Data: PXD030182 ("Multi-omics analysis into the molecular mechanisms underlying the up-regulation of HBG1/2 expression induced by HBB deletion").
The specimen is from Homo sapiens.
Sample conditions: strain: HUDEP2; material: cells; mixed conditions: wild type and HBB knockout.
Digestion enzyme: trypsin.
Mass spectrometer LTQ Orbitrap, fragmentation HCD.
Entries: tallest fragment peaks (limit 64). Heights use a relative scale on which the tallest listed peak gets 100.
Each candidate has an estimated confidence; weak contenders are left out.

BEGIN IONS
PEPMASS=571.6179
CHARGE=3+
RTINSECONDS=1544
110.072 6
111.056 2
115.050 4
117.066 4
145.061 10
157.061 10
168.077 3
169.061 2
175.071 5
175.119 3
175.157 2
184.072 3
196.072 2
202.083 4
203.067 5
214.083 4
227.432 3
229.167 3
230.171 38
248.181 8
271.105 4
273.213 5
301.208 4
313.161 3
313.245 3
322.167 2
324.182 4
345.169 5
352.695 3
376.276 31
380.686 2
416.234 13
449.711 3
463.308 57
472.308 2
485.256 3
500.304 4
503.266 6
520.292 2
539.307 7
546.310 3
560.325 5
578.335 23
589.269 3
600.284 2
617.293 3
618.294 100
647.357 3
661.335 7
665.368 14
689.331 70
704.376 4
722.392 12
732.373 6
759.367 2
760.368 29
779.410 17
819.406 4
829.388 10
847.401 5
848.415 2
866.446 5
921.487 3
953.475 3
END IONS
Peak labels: [(376.276, "y1 +K[+229.1629]"), (463.308, "y2 +S"), (578.335, "y3 +D"), (665.368, "y4 +S"), (722.392, "y5 +G"), (779.410, "y6 +G"), (866.446, "y7 +S"), (953.475, "y8 +S"), (301.208, "b1 +[+229.1629]-A"), (416.234, "b2 +D"), (503.266, "b3 +S"), (618.294, "b4 +D"), (689.331, "b5 +A"), (760.368, "b6 +A"), (847.401, "b7 +S"), (560.325, "y3-H2O"), (647.357, "y4-H2O"), (324.182, "y4-H2O²⁺"), (704.376, "y5-H2O"), (352.695, "y5-H2O²⁺"), (485.256, "b3-H2O"), (600.284, "b4-H2O"), (829.388, "b7-H2O"), (273.213, "a1"), (661.335, "a5"), (732.373, "a6"), (819.406, "a7"), (115.050, "internal-GG"), (117.066, "internal-SG-CO"), (145.061, "internal-SG"), (157.061, "internal-SS-H2O"), (175.071, "internal-SS"), (184.072, "internal-SGG-H2O"), (202.083, "internal-SGG"), (203.067, "internal-DS"), (230.171, "intact tag")]
Leading candidate: [+229.1629]-ADSDAASSGGSDSK[+229.1629]
How sure: 0.99
Close rivals: none close
Elemental formula: C62[13C]8H115N17[15N]2O30; Share of listed intensity explained: 85%; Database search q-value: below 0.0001; Protein match: Mediator of RNA polymerase II transcription subunit 26 (MED26, O95402); Location: 379-392; Organism: Homo sapiens; Order not fixed by the main ion series: none